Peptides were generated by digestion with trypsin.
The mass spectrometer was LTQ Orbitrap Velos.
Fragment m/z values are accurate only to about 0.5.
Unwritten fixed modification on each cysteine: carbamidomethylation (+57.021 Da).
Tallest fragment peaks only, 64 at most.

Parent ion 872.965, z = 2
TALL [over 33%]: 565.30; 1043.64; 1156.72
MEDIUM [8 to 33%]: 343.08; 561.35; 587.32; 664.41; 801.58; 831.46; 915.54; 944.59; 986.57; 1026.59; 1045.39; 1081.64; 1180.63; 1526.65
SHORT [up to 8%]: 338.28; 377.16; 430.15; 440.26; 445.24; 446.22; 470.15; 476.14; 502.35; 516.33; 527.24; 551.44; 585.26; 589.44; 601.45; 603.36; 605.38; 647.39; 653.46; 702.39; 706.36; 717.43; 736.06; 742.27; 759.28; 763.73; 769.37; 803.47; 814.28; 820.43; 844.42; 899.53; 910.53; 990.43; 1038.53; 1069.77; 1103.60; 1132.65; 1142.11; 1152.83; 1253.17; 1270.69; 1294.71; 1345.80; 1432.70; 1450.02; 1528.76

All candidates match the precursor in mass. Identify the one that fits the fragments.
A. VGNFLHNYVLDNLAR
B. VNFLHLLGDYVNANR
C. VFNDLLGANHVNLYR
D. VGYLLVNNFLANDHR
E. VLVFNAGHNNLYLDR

Best fit: C
The matched b and y ions number 1 for A, 1 for B, 17 for C, 2 for D and 2 for E.

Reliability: 99%
Assignments: 338.28 is y2, 343.08 is b3-H2O, 476.14 is b4, 561.35 is a5, 565.30 is y4, 589.44 is b5, 647.39 is y5-NH3, 664.41 is y5, 702.39 is b6, 801.58 is y6, 915.54 is y7, 944.59 is b9, 986.57 is y8, 1026.59 is y9-NH3, 1043.64 is y9, 1081.64 is b10, 1156.72 is y10, 1180.63 is b11, 1294.71 is b12